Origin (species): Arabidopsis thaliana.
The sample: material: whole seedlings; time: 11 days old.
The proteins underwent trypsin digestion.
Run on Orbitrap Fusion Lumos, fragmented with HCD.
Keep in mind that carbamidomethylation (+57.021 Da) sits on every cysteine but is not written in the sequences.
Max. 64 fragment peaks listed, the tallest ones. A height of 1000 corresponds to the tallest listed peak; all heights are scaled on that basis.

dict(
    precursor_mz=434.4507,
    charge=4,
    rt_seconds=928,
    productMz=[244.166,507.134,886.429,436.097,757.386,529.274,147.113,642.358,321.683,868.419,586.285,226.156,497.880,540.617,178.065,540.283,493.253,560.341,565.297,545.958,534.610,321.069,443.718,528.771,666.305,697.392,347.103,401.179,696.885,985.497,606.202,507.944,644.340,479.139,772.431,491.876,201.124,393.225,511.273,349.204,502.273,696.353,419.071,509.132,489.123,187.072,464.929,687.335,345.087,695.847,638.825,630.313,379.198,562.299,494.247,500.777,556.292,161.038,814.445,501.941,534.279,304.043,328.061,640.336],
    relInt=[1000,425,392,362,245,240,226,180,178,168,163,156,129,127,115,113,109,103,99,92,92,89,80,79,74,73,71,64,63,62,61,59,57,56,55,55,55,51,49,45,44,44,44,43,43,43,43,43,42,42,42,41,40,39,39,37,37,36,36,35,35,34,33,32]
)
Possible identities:
1) CCDAVEDIKERDPK (99%)
Formula: C69H115N21O27S2
Error: +1.4 ppm
Explained intensity: 47%
Bonds covered: 9 of 13
Order taken from the database: D7-I8, E10-D12
What each peak is:
* 244.166 = y2+
* 507.134 = b4+
* 436.097 = b3+
* 529.274 = int KERD
* 147.113 = y1+
* 226.156 = y2-H2O+
* 497.880 = b12+++
* 565.297 = y9++
* 321.069 = b2+
* 347.103 = int CDA
* 401.179 = int ERD
* 606.202 = b5+
* 644.340 = y5+
* 479.139 = a4+
* 772.431 = y6+
* 489.123 = b4-H2O+
* 500.777 = y8++
* 556.292 = y9-H2O++